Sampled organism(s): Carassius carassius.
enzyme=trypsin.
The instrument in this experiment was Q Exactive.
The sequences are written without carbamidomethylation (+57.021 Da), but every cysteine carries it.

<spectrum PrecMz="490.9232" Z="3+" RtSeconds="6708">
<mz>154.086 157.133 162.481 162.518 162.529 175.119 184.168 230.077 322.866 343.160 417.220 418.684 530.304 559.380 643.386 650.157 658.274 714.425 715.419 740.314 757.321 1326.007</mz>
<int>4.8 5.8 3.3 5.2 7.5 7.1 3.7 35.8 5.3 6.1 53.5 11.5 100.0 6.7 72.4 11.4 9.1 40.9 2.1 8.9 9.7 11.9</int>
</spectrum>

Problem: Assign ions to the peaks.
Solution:
  175.119 y1+
  417.220 y3+
  530.304 y4+
  643.386 y5+
  714.425 y6+
  230.077 b2+
  343.160 b3+
  740.314 b7-NH3+

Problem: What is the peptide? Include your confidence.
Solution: DNLAEDVALLNQR - very high

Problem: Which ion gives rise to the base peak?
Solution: You are looking at y4+ at m/z 530.304, which corresponds to the last 4 residues (LNQR), charge 1+.

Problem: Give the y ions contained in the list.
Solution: y1, y3, y4, y5 and y6.